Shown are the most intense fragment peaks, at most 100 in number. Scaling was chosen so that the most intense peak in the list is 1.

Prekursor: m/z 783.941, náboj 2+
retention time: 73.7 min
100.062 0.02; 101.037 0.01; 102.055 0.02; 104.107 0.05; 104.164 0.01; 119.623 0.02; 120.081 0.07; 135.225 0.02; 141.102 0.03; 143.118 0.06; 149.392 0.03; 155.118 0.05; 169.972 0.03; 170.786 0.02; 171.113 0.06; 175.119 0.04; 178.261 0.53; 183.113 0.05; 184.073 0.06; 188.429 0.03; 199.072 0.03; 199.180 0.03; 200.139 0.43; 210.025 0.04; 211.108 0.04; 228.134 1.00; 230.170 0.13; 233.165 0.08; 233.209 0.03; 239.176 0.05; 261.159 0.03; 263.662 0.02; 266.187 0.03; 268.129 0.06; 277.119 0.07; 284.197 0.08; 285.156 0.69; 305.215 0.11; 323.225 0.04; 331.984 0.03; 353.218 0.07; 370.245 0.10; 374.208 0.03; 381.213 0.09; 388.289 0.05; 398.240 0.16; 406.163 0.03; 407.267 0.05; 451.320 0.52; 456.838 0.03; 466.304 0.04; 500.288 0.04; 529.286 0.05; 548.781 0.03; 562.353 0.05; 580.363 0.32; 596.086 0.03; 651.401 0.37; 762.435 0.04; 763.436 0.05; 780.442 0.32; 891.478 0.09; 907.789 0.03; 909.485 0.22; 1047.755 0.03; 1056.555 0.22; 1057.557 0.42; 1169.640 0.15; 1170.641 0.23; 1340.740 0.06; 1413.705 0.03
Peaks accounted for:
451.32	y1
580.36	y2
651.40	y3
780.44	y4
909.49	y5
1056.56	y6
1169.64	y7
228.13	b2
285.16	b3
398.24	b4
562.35	y2-H2O
762.44	y4-H2O
891.48	y5-H2O
211.11	b2-NH3
268.13	b3-NH3
381.21	b4-NH3
200.14	a2
370.25	a4
143.12	int. IG-CO
171.11	int. IG
233.17	int. LF-CO
261.16	int. LF
277.12	int. FE
284.20	int. IGI
406.16	int. FEE
102.06	E immonium
120.08	F immonium
305.22	cleaved tag
Best hit: NIGILFEEAEK(tmtpro), almost certain
Calculated monoisotopic mass: 1565.8626 Da; Intensity explained: 67%; Observed mass: 1565.867 Da

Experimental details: The sample under study is from Mus musculus. The sample: material: heart. The enzyme used for digestion was trypsin. The peptide ions were fragmented by HCD; the mass spectrometer was Orbitrap Fusion Lumos.